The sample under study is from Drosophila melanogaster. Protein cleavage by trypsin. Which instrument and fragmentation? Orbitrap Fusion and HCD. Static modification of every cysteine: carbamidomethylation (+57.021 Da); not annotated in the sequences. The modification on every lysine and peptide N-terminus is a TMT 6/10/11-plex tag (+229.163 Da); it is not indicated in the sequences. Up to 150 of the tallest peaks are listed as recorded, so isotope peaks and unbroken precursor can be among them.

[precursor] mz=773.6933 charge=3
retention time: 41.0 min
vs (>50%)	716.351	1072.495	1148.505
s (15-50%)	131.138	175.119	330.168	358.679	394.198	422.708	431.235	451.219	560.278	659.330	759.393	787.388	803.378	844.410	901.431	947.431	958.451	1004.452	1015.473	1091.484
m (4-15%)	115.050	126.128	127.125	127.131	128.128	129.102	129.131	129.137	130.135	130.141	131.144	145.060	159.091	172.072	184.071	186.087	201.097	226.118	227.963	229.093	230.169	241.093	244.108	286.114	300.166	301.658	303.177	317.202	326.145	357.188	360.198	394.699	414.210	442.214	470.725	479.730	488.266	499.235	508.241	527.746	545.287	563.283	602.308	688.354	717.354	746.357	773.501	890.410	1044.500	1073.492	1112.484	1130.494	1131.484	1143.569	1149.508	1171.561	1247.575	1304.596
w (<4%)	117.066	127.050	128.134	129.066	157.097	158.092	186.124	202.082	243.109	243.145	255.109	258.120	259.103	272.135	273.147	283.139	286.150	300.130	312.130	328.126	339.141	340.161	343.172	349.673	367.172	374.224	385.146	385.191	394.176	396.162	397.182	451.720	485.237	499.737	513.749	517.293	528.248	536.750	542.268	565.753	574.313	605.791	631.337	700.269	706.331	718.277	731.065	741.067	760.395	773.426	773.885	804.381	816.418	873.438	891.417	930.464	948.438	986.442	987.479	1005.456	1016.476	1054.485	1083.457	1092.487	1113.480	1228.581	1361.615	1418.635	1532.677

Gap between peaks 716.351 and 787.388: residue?
Spacing 71.037 -> alanine (A), residue mass 71.037.

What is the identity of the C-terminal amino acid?
R = arginine.

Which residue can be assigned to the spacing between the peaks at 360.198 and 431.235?
The gap is 71.037, which matches alanine (A), residue mass 71.037.

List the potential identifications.
SGGGGGGGAGGGGGVGSGGSGWEAGQR
Match confidence: firm
Close rivals: none

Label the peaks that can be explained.
| m/z | ion |
|---|---|
| 115.050 | int(GG) |
| 117.066 | int(GS-CO) |
| 126.128 | tag reporter |
| 127.050 | int(GS-H2O) |
| 127.125 | tag reporter |
| 127.131 | tag reporter |
| 128.128 | tag reporter |
| 128.134 | tag reporter |
| 129.066 | int(GA) |
| 129.102 | int(GV-CO) |
| 129.131 | tag reporter |
| 129.137 | tag reporter |
| 130.135 | tag reporter |
| 130.141 | tag reporter |
| 131.138 | tag reporter |
| 131.144 | tag reporter |
| 145.060 | int(GS) |
| 157.097 | int(GV) |
| 158.092 | y1-NH3 |
| 159.091 | imm(W) |
| 172.072 | int(GGG) |
| 175.119 | y1 |
| 184.071 | int(GSG-H2O) |
| 186.087 | int(GQ) |
| 202.082 | int(GSG) |
| 229.093 | int(GGGG) |
| 230.169 | whole tag |
| 243.109 | int(GGGA) |
| 244.108 | int(GW) |
| 259.103 | int(GSGG) |
| 286.150 | y2-NH3 |
| 303.177 | y2 |
| 317.202 | b1 |
| 343.172 | y3-NH3 |
| 360.198 | y3 |
| 374.224 | b2 |
| 414.210 | y4-NH3 |
| 431.235 | y4 |
| 488.266 | b4 |
| 517.293 | a5 |
| 542.268 | y5-H2O |
| 545.287 | b5 |
| 560.278 | y5 |
| 565.753 | y12-H2O^2 |
| 574.313 | a6 |
| 602.308 | b6 |
| 631.337 | a7 |
| 659.330 | b7 |
| 688.354 | a8 |
| 716.351 | b8 |
| 717.354 | b8 13C |
| 746.357 | y6 |
| 759.393 | a9 |
| 760.395 | a9 13C |
| 787.388 | b9 |
| 803.378 | y7 |
| 804.381 | y7 13C |
| 816.418 | a10 |
| 844.410 | b10 |
| 873.438 | a11 |
| 890.410 | y8 |
| 891.417 | y8 13C |
| 901.431 | b11 |
| 930.464 | a12 |
| 947.431 | y9 |
| 948.438 | y9 13C |
| 958.451 | b12 |
| 986.442 | y10-H2O |
| 987.479 | a13 |
| 1004.452 | y10 |
| 1005.456 | y10 13C |
| 1015.473 | b13 |
| 1016.476 | b13 13C |
| 1044.500 | a14 |
| 1054.485 | b14-H2O |
| 1072.495 | b14 |
| 1073.492 | b14 13C |
| 1091.484 | y11 |
| 1092.487 | y11 13C |
| 1130.494 | y12-H2O |
| 1143.569 | a15 |
| 1148.505 | y12 |
| 1149.508 | y12 13C |
| 1171.561 | b15 |
| 1228.581 | b16 |
| 1247.575 | y13 |
| 1304.596 | y14 |
| 1361.615 | y15 |
| 1418.635 | y16 |
| 1532.677 | y18 |

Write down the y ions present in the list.
y1, y2, y3, y4, y5, y6, y7, y8, y9, y10, y11, y12, y13, y14, y15, y16 and y18.

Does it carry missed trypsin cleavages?
No site was missed.

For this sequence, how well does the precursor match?
Calculated m/z: 773.6935; error: -0.3 ppm.

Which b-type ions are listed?
b1, b2, b4, b5, b6, b7, b8, b9, b10, b11, b12, b13, b14, b15 and b16.